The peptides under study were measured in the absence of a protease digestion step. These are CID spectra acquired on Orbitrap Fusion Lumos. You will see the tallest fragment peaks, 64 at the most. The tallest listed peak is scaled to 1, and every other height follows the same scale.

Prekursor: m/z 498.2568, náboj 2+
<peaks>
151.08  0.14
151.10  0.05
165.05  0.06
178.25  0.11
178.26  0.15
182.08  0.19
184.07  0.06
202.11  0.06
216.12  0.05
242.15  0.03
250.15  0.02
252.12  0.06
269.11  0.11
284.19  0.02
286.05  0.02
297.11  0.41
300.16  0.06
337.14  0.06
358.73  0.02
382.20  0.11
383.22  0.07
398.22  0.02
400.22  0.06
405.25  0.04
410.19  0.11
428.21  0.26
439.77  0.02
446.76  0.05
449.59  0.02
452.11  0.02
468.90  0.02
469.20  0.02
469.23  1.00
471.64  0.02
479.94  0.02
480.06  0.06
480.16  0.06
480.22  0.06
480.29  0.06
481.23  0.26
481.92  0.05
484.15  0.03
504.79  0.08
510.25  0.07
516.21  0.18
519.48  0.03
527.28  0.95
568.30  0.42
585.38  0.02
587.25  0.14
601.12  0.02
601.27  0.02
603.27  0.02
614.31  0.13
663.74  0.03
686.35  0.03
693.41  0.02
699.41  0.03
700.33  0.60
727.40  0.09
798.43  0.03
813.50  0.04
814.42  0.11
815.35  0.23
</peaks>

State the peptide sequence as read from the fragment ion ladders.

The precursor at m/z 498.2568 with charge 2+ has a neutral mass of 994.499 Da.

y series, C-terminal residue first, counted from water plus a proton (19.018):
y1 182.08: +163.06 = Y
y2 269.11: +87.03 = S
y3 382.20: +113.09 = L/I
y4 469.23: +87.03 = S
y5 568.30: +99.07 = V
From the final y ion to the full peptide (MH+): 427.21 = a gap, left open

b series from the N-terminal end, starting value H+ (1.007):
b 300.16: +299.15 = a gap (could be L/I + W, in either order)
b 428.21: +128.05 = Q
b 527.28: +99.07 = V
b 614.31: +87.03 = S
b 727.40: +113.09 = L/I
b 814.42: +87.02 = S
Step from the final b ion to the whole peptide (MH+ - H2O): 163.08 = Y

Sequence with mass gaps: [gap 299.15]QVSLSY. Read L as L or I.

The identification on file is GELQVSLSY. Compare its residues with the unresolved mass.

Gap 299.15 -> GEL (299.148)
Peptide mass: 994.497 Da (calculated).

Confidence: almost certain
Fragment assignments:
* 182.08 = y1 +Y
* 269.11 = y2 +S
* 382.20 = y3 +L
* 469.23 = y4 +S
* 568.30 = y5 +V
* 300.16 = b3 +GEL
* 428.21 = b4 +Q
* 527.28 = b5 +V
* 614.31 = b6 +S
* 727.40 = b7 +L
* 814.42 = b8 +S
* 510.25 = b5-17
* 400.22 = a4
* 699.41 = a7
* 242.15 = internal-LQ